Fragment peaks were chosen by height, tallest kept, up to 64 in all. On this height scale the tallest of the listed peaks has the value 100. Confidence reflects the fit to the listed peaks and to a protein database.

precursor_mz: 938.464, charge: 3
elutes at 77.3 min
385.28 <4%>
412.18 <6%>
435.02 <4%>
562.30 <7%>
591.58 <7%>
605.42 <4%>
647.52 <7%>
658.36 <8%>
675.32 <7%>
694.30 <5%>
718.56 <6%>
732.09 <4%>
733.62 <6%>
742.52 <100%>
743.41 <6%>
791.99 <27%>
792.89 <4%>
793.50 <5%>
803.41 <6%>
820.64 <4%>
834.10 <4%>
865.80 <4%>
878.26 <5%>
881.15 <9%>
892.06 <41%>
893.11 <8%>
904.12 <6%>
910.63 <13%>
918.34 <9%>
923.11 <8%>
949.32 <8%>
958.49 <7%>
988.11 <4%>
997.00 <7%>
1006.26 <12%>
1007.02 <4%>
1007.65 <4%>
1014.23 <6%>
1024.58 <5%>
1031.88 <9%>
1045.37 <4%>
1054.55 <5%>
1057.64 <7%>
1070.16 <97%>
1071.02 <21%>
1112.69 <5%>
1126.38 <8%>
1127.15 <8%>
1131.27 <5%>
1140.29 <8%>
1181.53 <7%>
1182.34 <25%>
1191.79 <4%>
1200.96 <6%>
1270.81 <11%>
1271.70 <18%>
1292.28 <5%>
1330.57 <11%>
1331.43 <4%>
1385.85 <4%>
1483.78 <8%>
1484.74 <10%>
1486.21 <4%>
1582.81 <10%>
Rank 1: C(cam)LC(cam)QLGAEVTVVPWDHELDSQK(tmt)
Posterior probability: 99%
PTMs: carbamidomethylation on C1, carbamidomethylation on C3 and a TMT 6/10/11-plex tag on K22 | Chemical formula: C119[13C]4H194N31[15N]O39S2 | Calculated monoisotopic mass: 2812.3727 Da | Share of listed intensity explained: 53% | From protein: Multifunctional protein CAD (Cad, B2RQC6) | Neutral mass: 2812.370 Da | Order not shown by the fragments: C1-L2, C3-Q4, G6-A7, E8-V9, T10-V11, P13-L18, S20-K22
Marked peaks:
385.28 <4%> <unassigned>
412.18 <6%> <unassigned>
435.02 <4%> <unassigned>
562.30 <7%> <b4>
591.58 <7%> <y3>
605.42 <4%> <unassigned>
647.52 <7%> <unassigned>
658.36 <8%> <b5-NH3>
675.32 <7%> <b5>
694.30 <5%> <unassigned>
718.56 <6%> <unassigned>
732.09 <4%> <unassigned>
733.62 <6%> <unassigned>
742.52 <100%> <y10^2>
743.41 <6%> <unassigned>
791.99 <27%> <y11^2>
792.89 <4%> <unassigned>
793.50 <5%> <unassigned>
803.41 <6%> <b7>
820.64 <4%> <unassigned>
834.10 <4%> <unassigned>
865.80 <4%> <unassigned>
878.26 <5%> <unassigned>
881.15 <9%> <unassigned>
892.06 <41%> <y13^2>
893.11 <8%> <unassigned>
904.12 <6%> <unassigned>
910.63 <13%> <unassigned>
918.34 <9%> <unassigned>
923.11 <8%> <unassigned>
949.32 <8%> <unassigned>
958.49 <7%> <unassigned>
988.11 <4%> <unassigned>
997.00 <7%> <unassigned>
1006.26 <12%> <y15^2>
1007.02 <4%> <unassigned>
1007.65 <4%> <unassigned>
1014.23 <6%> <unassigned>
1024.58 <5%> <unassigned>
1031.88 <9%> <unassigned>
1045.37 <4%> <unassigned>
1054.55 <5%> <b18^2>
1057.64 <7%> <unassigned>
1070.16 <97%> <y17^2>
1071.02 <21%> <unassigned>
1112.69 <5%> <unassigned>
1126.38 <8%> <y18^2>
1127.15 <8%> <unassigned>
1131.27 <5%> <unassigned>
1140.29 <8%> <unassigned>
1181.53 <7%> <unassigned>
1182.34 <25%> <unassigned>
1191.79 <4%> <unassigned>
1200.96 <6%> <unassigned>
1270.81 <11%> <y20^2>
1271.70 <18%> <unassigned>
1292.28 <5%> <unassigned>
1330.57 <11%> <b12>
1331.43 <4%> <b12+i>
1385.85 <4%> <unassigned>
1483.78 <8%> <y10>
1484.74 <10%> <unassigned>
1486.21 <4%> <unassigned>
1582.81 <10%> <y11>

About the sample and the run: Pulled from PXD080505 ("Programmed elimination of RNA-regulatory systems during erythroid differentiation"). Species in the dataset: Homo sapiens and Mus musculus. Experimental condition: material: sorted blood reticulocytes; method: TMT multiplexed, SPS-MS3 with FAIMS; fraction: BPRP fraction 10. The protease here was trypsin. These are CID spectra. Low-resolution MS/MS; allow 0.5 m/z on fragment masses.